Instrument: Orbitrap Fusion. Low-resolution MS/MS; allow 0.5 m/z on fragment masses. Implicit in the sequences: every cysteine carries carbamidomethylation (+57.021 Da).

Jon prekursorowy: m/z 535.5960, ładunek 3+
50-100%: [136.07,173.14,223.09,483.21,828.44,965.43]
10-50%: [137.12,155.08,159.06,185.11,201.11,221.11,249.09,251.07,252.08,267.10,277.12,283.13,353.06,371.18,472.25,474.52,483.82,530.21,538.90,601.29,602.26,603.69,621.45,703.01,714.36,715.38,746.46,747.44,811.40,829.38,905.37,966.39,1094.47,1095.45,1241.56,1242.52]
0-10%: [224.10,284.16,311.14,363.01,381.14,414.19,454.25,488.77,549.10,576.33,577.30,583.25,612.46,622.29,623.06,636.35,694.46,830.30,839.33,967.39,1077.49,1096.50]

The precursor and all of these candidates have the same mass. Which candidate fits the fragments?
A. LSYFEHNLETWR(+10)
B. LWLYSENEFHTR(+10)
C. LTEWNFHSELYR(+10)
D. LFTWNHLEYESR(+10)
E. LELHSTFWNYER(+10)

Candidate A: LSYFEHNLETWR(+10). Matched b and y ion counts: 14 for A, 3 for B, 3 for C, 6 for D and 3 for E.

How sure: confident, 99%
Labelled peaks: 185.11 y1, 371.18 y2, 472.25 y3, 601.29 y4, 714.36 y5, 828.44 y6, 965.43 y7, 483.21 y7^2+, 1094.47 y8, 1241.56 y9, 621.45 y9^2+, 703.01 y10^2+, 746.46 y11^2+, 201.11 b2, 454.25 y3-H2O, 583.25 y4-H2O, 811.40 y6-NH3, 1077.49 y8-NH3, 538.90 y8-H2O^2+, 612.46 y9-H2O^2+, 173.14 a2, 136.07 imm. Y, 159.06 imm. W, 602.26 y4 M+1, 715.38 y5 M+1, 829.38 y6 M+1, 966.39 y7 M+1, 1095.45 y8 M+1, 1242.52 y9 M+1